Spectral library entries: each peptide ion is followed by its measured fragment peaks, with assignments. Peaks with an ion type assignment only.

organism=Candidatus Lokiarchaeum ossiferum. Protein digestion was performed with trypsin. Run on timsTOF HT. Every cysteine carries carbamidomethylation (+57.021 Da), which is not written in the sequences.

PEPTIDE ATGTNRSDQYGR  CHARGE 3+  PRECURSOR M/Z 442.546
MZ:489.719, intensity:4, annotation:y_8-NH3++
MZ:498.237, intensity:4, annotation:y_8++
MZ:523.259, intensity:12, annotation:y_4+
MZ:540.252, intensity:7, annotation:y_9-NH3++
MZ:548.760, intensity:11, annotation:y_9++
MZ:568.266, intensity:14, annotation:y_10-H2O++
MZ:568.760, intensity:4, annotation:y_10-NH3++
MZ:577.270, intensity:100, annotation:y_10++
MZ:618.799, intensity:5, annotation:y_11-H2O++
MZ:619.289, intensity:4, annotation:y_11-NH3++
MZ:627.795, intensity:49, annotation:y_11++
MZ:638.283, intensity:6, annotation:y_5+
Confidence: secure, 99%